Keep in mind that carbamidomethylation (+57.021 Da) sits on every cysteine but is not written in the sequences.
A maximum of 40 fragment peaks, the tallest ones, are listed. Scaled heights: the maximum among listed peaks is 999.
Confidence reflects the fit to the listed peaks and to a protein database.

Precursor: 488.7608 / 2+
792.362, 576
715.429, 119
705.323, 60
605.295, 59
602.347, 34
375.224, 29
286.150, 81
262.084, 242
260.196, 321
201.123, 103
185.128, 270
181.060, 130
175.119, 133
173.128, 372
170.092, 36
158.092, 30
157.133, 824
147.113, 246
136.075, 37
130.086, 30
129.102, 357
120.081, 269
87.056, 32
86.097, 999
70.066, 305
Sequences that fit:
- NM(ox)IQVDLK (99%)
Modified residues: oxidation on M2
Elemental formula: C41H73N11O14S
Error: +1.2 ppm
Explained intensity: 42%
Cleavages seen: 5 of 7
Organism: Pseudomonas putida
What each peak is: {"imm L/I": 86.097, "a1": 87.056, "y1-H2O": 129.102, "y1-NH3": 130.086, "y1": 147.113, "y2": 260.196, "b2": 262.084, "y3": 375.224, "y5": 602.347, "y6": 715.429}

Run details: Taxon: Pseudomonas putida KT2440. Enzymatic digestion was performed using trypsin. Data acquired on LTQ Orbitrap XL.